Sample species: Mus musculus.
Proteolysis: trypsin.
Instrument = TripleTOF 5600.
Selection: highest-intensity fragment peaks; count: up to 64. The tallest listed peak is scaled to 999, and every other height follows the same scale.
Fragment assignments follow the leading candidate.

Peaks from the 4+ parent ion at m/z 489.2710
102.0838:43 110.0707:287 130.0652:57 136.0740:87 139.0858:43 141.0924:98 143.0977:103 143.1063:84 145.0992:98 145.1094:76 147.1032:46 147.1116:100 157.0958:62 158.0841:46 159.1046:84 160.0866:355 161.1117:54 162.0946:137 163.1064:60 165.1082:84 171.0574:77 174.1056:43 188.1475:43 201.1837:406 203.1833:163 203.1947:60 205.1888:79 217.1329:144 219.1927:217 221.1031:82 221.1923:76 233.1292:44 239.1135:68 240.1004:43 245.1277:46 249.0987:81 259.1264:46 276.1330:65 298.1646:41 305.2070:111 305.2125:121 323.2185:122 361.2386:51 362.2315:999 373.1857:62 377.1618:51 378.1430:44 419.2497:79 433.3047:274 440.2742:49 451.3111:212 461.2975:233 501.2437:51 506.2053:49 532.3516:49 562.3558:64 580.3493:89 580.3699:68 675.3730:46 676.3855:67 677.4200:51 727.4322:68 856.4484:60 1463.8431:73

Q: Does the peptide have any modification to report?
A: Yes. Modification(s): an iTRAQ 8-plex tag on the N-terminus and an iTRAQ 8-plex tag on K11.

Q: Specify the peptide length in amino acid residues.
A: The peptide has 11 residues.

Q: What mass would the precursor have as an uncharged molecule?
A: 1953.055 Da, the result of (m/z minus 1.00728) times 4.

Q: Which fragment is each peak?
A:
mz,ion
451.3111,y_1 +K(+304.21)
580.3699,y_2 +E
727.4322,y_3 +F
362.2315,b_1 +(+304.21)-G
461.2975,b_2 +V
562.3558,y_2-H2O
433.3047,a_2
373.1857,PFQ internal
501.2437,PFQQ internal
110.0707,immonium H
305.2125,cleaved tag

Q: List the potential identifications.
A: (+304.21)-GVPFQQHEFEK(+304.21)
Match probability: 0.95